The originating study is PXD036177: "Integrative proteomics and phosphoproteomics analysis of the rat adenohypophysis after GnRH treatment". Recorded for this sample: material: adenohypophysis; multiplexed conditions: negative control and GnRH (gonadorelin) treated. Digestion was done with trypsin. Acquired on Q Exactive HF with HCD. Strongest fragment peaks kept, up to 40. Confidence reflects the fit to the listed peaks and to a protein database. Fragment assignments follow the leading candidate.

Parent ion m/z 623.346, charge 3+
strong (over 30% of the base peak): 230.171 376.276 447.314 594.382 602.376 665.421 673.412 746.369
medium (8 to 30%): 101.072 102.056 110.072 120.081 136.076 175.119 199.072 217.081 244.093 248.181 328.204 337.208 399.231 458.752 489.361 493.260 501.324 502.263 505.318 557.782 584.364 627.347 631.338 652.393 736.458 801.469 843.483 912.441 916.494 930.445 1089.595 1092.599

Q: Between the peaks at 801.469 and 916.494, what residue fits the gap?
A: The gap equals 115.025 and corresponds to aspartate (D), which has a residue mass of 115.027.

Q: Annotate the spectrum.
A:
- y1, 376.276
- y2, 447.314
- y3, 594.382
- y4, 665.421
- y5, 736.458
- b3, 501.324
- b4, 602.376
- b5, 673.412
- b6, 801.469
- b7, 916.494
- b4-H2O, 584.364
- int(SE-H2O), 199.072
- int(SE), 217.081
- int(QD), 244.093
- Q immonium, 101.072
- E immonium, 102.056
- F immonium, 120.081
- tag ion, 230.171

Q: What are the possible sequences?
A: (tmt)-ALSTAQDSEAAFAK(tmt)
Reliability: 99%
Other contenders: none

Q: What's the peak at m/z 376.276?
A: The identity of the m/z 376.276 peak is y1: the last residue (K), charge 1+.

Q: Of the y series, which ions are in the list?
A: y1, y2, y3, y4 and y5.

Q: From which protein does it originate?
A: Telomeric repeat-binding factor (Terf2, D3ZJF7), residues 331 to 344.

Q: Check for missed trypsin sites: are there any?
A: Missed sites: 0.